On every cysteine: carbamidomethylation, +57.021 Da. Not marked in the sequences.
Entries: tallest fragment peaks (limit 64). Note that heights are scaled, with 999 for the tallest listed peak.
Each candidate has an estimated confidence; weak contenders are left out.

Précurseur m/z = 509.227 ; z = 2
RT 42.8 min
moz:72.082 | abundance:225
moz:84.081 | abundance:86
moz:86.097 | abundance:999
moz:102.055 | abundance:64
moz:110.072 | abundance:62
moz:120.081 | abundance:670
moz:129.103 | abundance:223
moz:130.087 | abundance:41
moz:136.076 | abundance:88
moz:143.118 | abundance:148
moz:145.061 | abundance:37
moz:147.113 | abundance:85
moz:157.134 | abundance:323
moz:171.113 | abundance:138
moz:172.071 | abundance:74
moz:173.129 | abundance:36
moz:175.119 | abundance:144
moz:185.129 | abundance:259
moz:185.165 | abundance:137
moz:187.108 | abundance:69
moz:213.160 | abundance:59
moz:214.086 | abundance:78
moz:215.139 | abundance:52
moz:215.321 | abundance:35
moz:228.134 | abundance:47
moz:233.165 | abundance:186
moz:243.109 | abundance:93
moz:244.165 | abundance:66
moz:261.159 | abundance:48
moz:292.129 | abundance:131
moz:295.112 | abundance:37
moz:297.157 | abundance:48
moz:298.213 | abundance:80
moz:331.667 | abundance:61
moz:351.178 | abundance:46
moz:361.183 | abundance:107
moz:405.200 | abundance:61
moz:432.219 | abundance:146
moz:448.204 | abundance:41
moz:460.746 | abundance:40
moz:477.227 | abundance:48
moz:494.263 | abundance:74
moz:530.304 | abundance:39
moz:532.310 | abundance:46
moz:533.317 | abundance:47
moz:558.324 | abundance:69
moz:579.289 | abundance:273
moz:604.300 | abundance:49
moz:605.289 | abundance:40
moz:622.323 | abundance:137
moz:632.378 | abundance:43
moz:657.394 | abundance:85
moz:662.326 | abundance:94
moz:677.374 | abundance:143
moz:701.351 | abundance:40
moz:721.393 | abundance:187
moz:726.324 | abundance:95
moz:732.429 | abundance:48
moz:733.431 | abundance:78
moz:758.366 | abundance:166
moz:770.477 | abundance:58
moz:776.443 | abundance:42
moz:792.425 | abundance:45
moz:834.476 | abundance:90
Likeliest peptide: SGFM(+15.99)FAGER
Assignment confidence: firm, 99%
Chemical formula: C44H64N12O14S | Theoretical neutral mass: 1016.4386 Da | Source protein: DUF2061 domain-containing protein (Esi_0064_0057, D8LRA7) | Residues: 166-174 | Taxon: Ectocarpus siliculosus | Residues the ladder does not order: S1-G2, G7-E8
Explained peaks: 120.081 immonium F, 579.289 y5, 432.219 y4, 175.119 y1, 292.129 b3, 361.183 y3, 726.324 y6, 662.326 y6-CH4SO, 102.055 immonium E, 477.227 precursor-CH4SO^2, 145.061 b2

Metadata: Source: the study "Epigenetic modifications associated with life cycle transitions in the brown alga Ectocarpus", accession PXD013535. Sample organism: Ectocarpus siliculosus. Sample conditions: strain: Ec32; material: histones from isolated nuclei; extract: acid-extracted histones, SDS-PAGE gel band, protease digest. The enzyme used for digestion was trypsin. Instrument: Q Exactive HF-X, HCD.